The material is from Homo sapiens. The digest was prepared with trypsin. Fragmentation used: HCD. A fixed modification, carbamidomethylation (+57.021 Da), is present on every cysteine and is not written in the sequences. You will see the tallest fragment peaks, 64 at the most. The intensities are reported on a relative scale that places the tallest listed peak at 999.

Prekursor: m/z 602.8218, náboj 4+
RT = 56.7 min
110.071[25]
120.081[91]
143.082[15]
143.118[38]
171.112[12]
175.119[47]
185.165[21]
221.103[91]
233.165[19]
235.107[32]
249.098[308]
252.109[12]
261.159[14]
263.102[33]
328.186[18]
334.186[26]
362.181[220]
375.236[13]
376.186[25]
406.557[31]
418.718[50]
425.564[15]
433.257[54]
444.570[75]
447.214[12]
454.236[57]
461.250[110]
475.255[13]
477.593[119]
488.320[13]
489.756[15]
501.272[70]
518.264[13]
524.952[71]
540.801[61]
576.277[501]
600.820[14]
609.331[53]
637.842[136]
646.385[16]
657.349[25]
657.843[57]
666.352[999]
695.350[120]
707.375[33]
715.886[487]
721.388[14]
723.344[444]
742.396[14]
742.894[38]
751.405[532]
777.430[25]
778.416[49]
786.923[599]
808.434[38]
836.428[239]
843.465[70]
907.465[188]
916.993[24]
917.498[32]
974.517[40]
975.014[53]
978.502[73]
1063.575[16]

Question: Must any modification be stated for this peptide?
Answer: Yes (cyclisation to pyroglutamate on the N-terminus).

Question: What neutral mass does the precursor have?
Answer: Evaluating 4 × (m/z − 1.00728) gives 2407.258 Da.

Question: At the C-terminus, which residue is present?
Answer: The residue is arginine (R).

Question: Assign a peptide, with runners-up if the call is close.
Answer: [Gln->pyro-Glu]-QHLVDFLAAVGGHFRMGTLLSR
How sure: 0.99

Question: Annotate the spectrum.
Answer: y1 (175.119), y3 (375.236), y4 (488.320), y6 (646.385), y7 (777.430), y9²⁺ (540.801), y10²⁺ (609.331), y10³⁺ (406.557), y11²⁺ (637.842), y11³⁺ (425.564), y12²⁺ (666.352), y12³⁺ (444.570), y13²⁺ (715.886), y13³⁺ (477.593), y14²⁺ (751.405), y14³⁺ (501.272), y15²⁺ (786.923), y15³⁺ (524.952), y16²⁺ (843.465), y17²⁺ (916.993), y18²⁺ (974.517), b2 (249.098), b3 (362.181), b4 (461.250), b5 (576.277), b6 (723.344), b7 (836.428), b7²⁺ (418.718), b8 (907.465), b8²⁺ (454.236), b9 (978.502), b9²⁺ (489.756), y9-NH3 (1063.575), y10-NH3²⁺ (600.820), y12-H2O²⁺ (657.349), y12-NH3²⁺ (657.843), y13-NH3²⁺ (707.375), y14-H2O²⁺ (742.396), y14-NH3²⁺ (742.894), y15-NH3²⁺ (778.416), a2 (221.103), a3 (334.186), a4 (433.257), a6 (695.350), a7 (808.434), int AA (143.082), int AV-CO (143.118), int AV (171.112), int FL-CO (233.165), int DF-CO (235.107), int GGH (252.109), int FL (261.159), int DF (263.102), int LVD (328.186), int DFL (376.186), int LVDF (475.255), immonium H (110.071), immonium F (120.081), y17²⁺ isotope (917.498), y18²⁺ isotope (975.014)

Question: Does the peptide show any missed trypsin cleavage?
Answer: 1 altogether: after R15.